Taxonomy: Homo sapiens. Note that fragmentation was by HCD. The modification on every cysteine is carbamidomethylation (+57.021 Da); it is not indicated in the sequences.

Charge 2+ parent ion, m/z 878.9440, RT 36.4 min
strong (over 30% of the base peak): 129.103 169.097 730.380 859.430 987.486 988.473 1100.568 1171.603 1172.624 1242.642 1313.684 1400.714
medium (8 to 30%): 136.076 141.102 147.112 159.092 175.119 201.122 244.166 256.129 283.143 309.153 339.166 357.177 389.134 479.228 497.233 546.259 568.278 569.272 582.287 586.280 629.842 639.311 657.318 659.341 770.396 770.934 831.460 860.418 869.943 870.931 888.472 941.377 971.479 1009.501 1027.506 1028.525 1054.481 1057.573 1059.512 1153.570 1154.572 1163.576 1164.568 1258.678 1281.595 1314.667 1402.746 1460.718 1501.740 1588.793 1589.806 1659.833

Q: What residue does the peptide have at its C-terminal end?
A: R, arginine.

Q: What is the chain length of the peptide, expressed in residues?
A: Peptide length = 18 residues.

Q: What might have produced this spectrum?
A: {"PASTSAAALQEALENAGR": "99%"}

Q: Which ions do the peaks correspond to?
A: {"141.102": "a2", "169.097": "b2", "175.119": "y1", "256.129": "b3", "339.166": "b4-H2O", "357.177": "b4", "497.233": "b6-H2O", "546.259": "y5", "568.278": "b7-H2O", "586.280": "b7", "639.311": "b8-H2O", "657.318": "b8", "659.341": "y6", "730.380": "y7", "770.396": "b9", "859.430": "y8", "869.943": "p-H2O++", "987.486": "y9", "1009.501": "b11-H2O", "1027.506": "b11", "1100.568": "y10", "1154.572": "y11-NH3", "1171.603": "y11", "1242.642": "y12", "1313.684": "y13", "1400.714": "y14", "1501.740": "y15", "1588.793": "y16", "1659.833": "y17"}

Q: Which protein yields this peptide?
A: Nuclear pore complex protein Nup155 (NUP155, O75694), residues 11 to 28.